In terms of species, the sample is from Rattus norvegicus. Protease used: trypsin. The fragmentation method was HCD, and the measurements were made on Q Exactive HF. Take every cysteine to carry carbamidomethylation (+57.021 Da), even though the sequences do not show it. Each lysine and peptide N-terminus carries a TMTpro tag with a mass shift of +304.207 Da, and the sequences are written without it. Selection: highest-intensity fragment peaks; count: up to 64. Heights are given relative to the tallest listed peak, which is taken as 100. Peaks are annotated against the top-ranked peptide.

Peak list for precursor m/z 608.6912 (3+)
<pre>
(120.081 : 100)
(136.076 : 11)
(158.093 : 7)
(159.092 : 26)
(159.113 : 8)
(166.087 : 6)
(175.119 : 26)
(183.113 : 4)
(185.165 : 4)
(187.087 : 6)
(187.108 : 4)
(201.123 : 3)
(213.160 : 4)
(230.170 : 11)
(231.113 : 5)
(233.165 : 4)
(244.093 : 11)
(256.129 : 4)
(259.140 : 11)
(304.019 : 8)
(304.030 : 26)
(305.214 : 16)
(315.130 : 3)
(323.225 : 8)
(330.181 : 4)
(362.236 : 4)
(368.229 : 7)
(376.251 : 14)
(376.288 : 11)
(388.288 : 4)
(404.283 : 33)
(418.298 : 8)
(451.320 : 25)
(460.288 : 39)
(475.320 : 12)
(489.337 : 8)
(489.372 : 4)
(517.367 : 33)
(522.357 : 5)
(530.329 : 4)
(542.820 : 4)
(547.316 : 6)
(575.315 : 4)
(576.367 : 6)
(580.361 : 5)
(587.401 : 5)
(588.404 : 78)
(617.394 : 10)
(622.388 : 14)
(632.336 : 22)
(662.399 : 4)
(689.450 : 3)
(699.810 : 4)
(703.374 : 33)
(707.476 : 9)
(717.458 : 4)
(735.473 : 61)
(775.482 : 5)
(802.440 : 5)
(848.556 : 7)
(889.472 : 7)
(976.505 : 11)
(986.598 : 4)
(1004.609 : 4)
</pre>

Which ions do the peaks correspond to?
175.119: y1 +R; 460.288: y4 +ALT; 575.315: y5 +D; 632.336: y6 +G; 703.374: y7 +A; 802.440: y8 +V; 889.472: y9 +S; 976.505: y10 +S; 404.283: b1 +V; 517.367: b2 +L; 588.404: b3 +A; 735.473: b4 +F; 848.556: b5 +L; 158.093: y1-17; 259.140: y2-17; 717.458: b4-18; 1004.609: b7-18; 376.288: a1; 489.372: a2; 707.476: a4; 159.113: int. SV-28; 183.113: int. LS-18; 187.108: int. SV; 201.123: int. LS; 244.093: int. AGD; 315.130: int. AGDA; 120.081: imm F; 305.214: tag ion

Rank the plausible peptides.
  VLAFLSSVAGDALTR, confident, 99%

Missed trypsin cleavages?
Zero.

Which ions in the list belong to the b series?
b1, b2, b3, b4 and b5.